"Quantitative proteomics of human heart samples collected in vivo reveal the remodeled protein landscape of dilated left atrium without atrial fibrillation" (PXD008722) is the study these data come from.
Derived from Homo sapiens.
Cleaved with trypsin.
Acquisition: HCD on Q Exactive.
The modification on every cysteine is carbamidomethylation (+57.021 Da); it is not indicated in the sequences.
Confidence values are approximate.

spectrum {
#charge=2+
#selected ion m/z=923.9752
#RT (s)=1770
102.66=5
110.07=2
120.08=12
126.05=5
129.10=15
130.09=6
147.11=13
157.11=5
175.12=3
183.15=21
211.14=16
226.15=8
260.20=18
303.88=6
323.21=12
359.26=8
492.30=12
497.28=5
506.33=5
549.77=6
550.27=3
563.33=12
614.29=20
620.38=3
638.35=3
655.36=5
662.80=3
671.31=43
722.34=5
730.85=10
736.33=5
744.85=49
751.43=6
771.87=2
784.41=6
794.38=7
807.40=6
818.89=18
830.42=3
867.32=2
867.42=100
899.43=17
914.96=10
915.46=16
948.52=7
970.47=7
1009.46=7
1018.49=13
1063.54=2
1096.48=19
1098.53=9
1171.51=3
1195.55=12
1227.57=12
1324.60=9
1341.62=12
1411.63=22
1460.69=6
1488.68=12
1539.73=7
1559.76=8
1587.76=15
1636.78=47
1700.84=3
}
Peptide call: RHVVYEDAQENFVLK
Assignment confidence: almost certain
Mods: none | Calculated monoisotopic mass: 1845.9373 Da | Cleavages seen: 11 of 14 | Protein: Obscurin (OBSCN, Q5VST9) | Taxon: Homo sapiens | Order not shown by the fragments: R1-V4
Fragment annotation: 110.07: H immonium | 120.08: F immonium | 129.10: y1-18 | 130.09: y1-17 | 147.11: y1 | 260.20: y2 | 359.26: y3 | 492.30: b4 | 506.33: y4 | 549.77: b9^2 | 614.29: b10^2 | 620.38: y5 | 655.36: b5 | 662.80: b11-17^2 | 671.31: b11^2 | 736.33: b12-17^2 | 744.85: b12^2 | 784.41: b6 | 794.38: b13^2 | 899.43: b7 | 915.46: p-17^2 | 948.52: y8 | 970.47: b8 | 1063.54: y9 | 1098.53: b9 | 1227.57: b10 | 1341.62: b11 | 1460.69: a12 | 1488.68: b12 | 1559.76: a13 | 1587.76: b13 | 1700.84: b14